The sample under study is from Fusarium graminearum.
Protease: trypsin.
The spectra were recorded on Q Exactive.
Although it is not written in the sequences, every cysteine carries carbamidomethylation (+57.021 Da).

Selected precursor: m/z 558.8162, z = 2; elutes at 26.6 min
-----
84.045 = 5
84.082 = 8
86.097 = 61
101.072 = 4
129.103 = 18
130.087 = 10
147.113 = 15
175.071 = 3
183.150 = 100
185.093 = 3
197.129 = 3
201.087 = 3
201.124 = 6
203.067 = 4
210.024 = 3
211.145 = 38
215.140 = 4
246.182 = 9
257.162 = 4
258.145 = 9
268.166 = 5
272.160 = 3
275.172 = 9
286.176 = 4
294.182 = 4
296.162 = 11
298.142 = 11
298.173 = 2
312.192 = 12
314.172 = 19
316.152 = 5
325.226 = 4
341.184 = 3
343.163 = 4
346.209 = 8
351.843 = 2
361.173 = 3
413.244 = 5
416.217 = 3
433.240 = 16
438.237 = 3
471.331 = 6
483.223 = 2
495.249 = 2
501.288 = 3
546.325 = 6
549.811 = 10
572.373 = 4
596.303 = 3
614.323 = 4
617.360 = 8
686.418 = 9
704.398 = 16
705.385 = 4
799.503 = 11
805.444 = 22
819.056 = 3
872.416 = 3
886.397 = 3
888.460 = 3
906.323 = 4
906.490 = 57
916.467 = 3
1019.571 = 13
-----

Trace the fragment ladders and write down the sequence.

Precursor: m/z 558.8162; charge: 2+; neutral mass: 1115.618 Da.

y ladder, starting at 19.018 for water plus a proton, read from the C-terminus:
y1 147.113: +128.095 = K
y2 275.172: +128.059 = Q
y3 346.209: +71.037 = A
y4 433.240: +87.031 = S
y5 546.325: +113.085 = L/I
y6 617.360: +71.035 = A
y7 704.398: +87.038 = S
y8 805.444: +101.046 = T
y9 906.490: +101.046 = T
y10 1019.571: +113.081 = L/I
Difference between MH+ and the last y ion: 97.05 = P

b ladder (N-terminus first), start = proton (1.007):
b2 211.145: +210.138 = a gap that could be L/I + P
b3 312.192: +101.047 = T
b4 413.244: +101.052 = T

Assigned peptide PLTTSALSAQK, theoretical mass 1115.619 Da. The steps do not tell L from I, so the letters chosen there are not shown by the ladders.

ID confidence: almost certain
Fragment ions: 84.045 immonium Q-NH3, 84.082 immonium K-NH3, 86.097 immonium L/I, 101.072 immonium Q, 129.103 y1-H2O+, 130.087 y1-NH3+, 147.113 y1+, 183.150 a2+, 197.129 internal LT-H2O, 201.124 internal LS, 211.145 b2+, 215.140 internal LT, 257.162 y2-H2O+, 258.145 y2-NH3+, 272.160 internal SAL, 275.172 y2+, 294.182 b3-H2O+, 312.192 b3+, 346.209 y3+, 361.173 internal TTSA, 413.244 b4+, 416.217 y4-NH3+, 433.240 y4+, 501.288 y10-H2O++, 546.325 y5+, 549.811 precursor-H2O++, 617.360 y6+, 704.398 y7+, 805.444 y8+, 906.490 y9+, 1019.571 y10+